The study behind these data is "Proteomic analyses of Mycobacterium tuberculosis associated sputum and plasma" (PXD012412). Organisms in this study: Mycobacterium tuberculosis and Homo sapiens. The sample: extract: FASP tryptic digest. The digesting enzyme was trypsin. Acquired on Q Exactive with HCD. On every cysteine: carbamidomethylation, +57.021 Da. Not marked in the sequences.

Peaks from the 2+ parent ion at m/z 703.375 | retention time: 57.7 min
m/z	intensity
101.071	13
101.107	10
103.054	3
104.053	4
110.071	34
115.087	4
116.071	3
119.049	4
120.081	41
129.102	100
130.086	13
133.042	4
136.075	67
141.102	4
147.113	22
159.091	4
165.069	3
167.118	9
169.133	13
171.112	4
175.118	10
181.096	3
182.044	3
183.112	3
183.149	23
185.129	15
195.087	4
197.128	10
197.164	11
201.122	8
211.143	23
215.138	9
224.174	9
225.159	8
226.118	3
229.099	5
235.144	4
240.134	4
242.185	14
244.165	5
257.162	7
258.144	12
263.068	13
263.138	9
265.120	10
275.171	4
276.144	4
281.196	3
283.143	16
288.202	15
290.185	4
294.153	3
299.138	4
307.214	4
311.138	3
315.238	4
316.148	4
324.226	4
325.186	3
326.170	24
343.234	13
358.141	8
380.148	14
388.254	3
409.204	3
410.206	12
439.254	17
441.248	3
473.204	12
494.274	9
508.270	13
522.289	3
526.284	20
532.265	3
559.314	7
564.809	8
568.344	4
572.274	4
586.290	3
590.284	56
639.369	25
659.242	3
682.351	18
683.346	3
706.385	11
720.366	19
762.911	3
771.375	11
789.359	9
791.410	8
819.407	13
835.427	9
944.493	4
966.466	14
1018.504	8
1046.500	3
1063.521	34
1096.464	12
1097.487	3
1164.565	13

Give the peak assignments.
147.113 (y1); 275.171 (y2); 388.254 (y3); 559.314 (y5); 706.385 (y6); 835.427 (y7); 966.466 (y8); 1063.521 (y9); 532.265 (y9++); 1164.565 (y10); 242.185 (b2); 343.234 (b3); 1018.504 (b9); 129.102 (y1-H2O); 130.086 (y1-NH3); 257.162 (y2-H2O); 258.144 (y2-NH3); 1046.500 (y9-NH3); 224.174 (b2-H2O); 225.159 (b2-NH3); 682.351 (b6-H2O); 683.346 (b6-NH3); 101.107 (a1); 315.238 (a3); 358.141 (int. PME); 101.071 (Imm-Q); 104.053 (Imm-M); 120.081 (Imm-F)

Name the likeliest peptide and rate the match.
KLTPMEFGNLQK
Conf.: 0.99
Could also be: nothing close

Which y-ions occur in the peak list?
y1, y2, y3, y5, y6, y7, y8, y9 and y10.